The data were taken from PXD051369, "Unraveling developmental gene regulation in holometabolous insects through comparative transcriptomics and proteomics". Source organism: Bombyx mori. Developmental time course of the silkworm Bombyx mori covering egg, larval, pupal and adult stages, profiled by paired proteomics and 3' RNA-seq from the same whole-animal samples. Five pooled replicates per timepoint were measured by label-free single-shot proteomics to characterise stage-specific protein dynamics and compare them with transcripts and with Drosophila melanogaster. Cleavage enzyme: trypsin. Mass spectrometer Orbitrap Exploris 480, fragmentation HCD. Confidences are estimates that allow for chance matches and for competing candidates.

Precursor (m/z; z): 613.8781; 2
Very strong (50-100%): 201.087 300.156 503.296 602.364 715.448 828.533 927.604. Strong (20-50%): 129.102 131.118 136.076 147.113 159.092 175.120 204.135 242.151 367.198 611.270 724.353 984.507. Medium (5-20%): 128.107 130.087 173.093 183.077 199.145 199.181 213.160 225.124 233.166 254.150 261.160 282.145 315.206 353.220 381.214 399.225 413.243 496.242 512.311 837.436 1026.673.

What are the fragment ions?
175.120 y(1) | 503.296 y(5) | 602.364 y(6) | 715.448 y(7) | 828.533 y(8) | 927.604 y(9) | 1026.673 y(10) | 201.087 b(2) | 300.156 b(3) | 399.225 b(4) | 512.311 b(5) | 183.077 b(2)-H2O | 282.145 b(3)-H2O | 381.214 b(4)-H2O | 173.093 a(2) | 199.145 internal VV | 213.160 internal VL

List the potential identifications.
EAVVLLVGSLAR [secure]

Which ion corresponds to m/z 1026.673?
m/z 1026.673 is y(10): the last 10 residues (VVLLVGSLAR), charge 1+.

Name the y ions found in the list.
y1, y5, y6, y7, y8, y9 and y10.

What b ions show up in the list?
b2, b3, b4 and b5.

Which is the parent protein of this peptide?
TOG domain-containing protein (A0A8R2LZP2), residues 1304 to 1315.